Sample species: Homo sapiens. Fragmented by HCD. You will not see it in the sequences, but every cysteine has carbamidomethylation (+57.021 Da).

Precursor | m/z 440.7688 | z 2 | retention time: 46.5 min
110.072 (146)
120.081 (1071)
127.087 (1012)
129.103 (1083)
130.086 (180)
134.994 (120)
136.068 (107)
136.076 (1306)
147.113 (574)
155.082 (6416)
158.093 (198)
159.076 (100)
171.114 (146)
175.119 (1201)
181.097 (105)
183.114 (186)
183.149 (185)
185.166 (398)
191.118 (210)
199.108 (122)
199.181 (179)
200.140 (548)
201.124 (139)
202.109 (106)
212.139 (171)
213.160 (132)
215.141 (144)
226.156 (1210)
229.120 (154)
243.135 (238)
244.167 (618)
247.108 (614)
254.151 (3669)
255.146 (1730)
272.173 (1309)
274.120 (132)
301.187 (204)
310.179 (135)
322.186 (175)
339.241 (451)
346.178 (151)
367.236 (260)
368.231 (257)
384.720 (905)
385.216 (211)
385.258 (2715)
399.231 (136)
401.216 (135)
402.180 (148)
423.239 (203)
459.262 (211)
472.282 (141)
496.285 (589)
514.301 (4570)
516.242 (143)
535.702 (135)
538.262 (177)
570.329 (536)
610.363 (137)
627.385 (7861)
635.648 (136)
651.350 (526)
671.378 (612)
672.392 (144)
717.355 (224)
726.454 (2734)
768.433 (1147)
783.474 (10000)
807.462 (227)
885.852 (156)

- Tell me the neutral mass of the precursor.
  879.523 Da = 2 × (m/z − 1.00728).

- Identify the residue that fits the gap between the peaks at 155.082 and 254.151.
  They sit 99.069 apart, and that matches valine (V) (residue mass 99.068).

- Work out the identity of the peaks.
  175.119 [y1 +R], 272.173 [y2 +P], 385.258 [y3 +L], 514.301 [y4 +Q[Deamidated]], 627.385 [y5 +L], 726.454 [y6 +V], 783.474 [y7 +G], 155.082 [b2 +PG], 254.151 [b3 +V], 367.236 [b4 +L], 158.093 [y1-NH3], 255.146 [y2-NH3], 368.231 [y3-NH3], 610.363 [y5-NH3], 127.087 [a2], 226.156 [a3], 339.241 [a4], 185.166 [int. VL-CO], 213.160 [int. VL], 215.141 [int. LQ[Deamidated]-CO], 243.135 [int. LQ[Deamidated]]

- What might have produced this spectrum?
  {"PGVLQ[Deamidated]LPR": "confident"}

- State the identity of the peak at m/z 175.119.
  Ion y1 is the peak at m/z 175.119: the last residue (R), charge 1+.

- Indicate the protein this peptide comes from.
  Sialic acid-binding Ig-like lectin 16 (SIGLEC16, A6NMB1), residues 390 to 397.

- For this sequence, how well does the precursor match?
  theoretical_mz=440.7662; error=+5.9 ppm.